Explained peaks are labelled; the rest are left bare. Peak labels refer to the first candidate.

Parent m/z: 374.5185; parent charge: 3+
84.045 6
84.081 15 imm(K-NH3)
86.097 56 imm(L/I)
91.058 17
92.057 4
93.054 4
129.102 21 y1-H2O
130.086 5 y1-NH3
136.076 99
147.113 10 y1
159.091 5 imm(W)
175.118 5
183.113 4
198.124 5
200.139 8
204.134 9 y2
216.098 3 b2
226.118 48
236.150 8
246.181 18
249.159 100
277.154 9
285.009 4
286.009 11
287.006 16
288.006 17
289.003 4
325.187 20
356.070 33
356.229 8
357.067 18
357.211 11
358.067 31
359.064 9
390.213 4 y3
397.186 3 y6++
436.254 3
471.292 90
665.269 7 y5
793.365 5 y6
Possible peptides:
* TNIKN[+0.9840]C[+57.0215]WGK - 0.90
Calculated mass: 1120.5335 Da | Mass error: +0.1 ppm | Explained intensity: 19% | Backbone bonds with an ion: 6 of 8 | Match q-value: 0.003 | Precursor neutral mass: 1120.534 Da

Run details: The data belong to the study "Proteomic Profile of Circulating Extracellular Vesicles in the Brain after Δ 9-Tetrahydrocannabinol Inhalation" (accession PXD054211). The material is from Rattus norvegicus. Conditions of this sample: strain: Wistar; material: cerebrospinal fluid extracellular vesicles; extract: size-exclusion EV isolation, RIPA lysis, tryptic digest. The proteins underwent trypsin digestion. Instrument used: Q Exactive HF-X.